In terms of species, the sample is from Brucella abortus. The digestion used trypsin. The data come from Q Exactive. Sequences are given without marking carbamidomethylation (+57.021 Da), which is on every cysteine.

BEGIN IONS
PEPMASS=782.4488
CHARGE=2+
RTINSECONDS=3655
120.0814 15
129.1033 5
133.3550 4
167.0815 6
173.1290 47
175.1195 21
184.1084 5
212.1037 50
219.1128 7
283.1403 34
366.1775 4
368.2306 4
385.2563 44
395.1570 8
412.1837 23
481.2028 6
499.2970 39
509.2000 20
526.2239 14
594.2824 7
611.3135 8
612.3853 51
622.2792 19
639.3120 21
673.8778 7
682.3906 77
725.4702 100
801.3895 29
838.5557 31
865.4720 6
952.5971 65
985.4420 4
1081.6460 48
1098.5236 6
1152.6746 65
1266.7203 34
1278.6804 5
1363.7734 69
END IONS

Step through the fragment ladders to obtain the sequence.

The precursor at m/z 782.4488 with charge 2+ has a neutral mass of 1562.883 Da.

y series from the C-terminal end, starting value H2O + H+ (19.018):
y1 175.1195: +156.1017 = R
y3 385.2563: +210.1368 = a gap that fits L/I + P (order open)
y4 499.2970: +114.0407 = N
y5 612.3853: +113.0883 = L/I
y6 725.4702: +113.0849 = L/I
y7 838.5557: +113.0855 = L/I
y8 952.5971: +114.0414 = N
y9 1081.6460: +129.0489 = E
y10 1152.6746: +71.0286 = A
y11 1266.7203: +114.0457 = N
y12 1363.7734: +97.0531 = P
Final y -> MH+: 200.12 = a gap that fits L/I + S, or T + V (order open)

From these steps alone: (200.12 Da)PNAENLLLN(210.1368 Da)R. Mass does not tell L from I, so L stands for either.

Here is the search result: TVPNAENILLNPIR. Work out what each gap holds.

200.12 = TV (calculated 200.116)
210.1368 = PI (calculated 210.137)
Calculated mass 1562.878 Da; observed 1562.883 Da.

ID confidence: 0.99
Assigned peaks: a2 at 173.13, y1 at 175.12, internal-PN-CO at 184.11, internal-PN at 212.10, internal-PNA at 283.14, y3-NH3 at 368.23, y3 at 385.26, internal-PNAE at 412.18, y4 at 499.30, internal-PNAEN at 526.22, y5 at 612.39, internal-PNAENI at 639.31, y12-NH3++ at 673.88, y12++ at 682.39, y6 at 725.47, y7 at 838.56, y8 at 952.60, y9 at 1081.65, y10 at 1152.67, y11 at 1266.72, y12 at 1363.77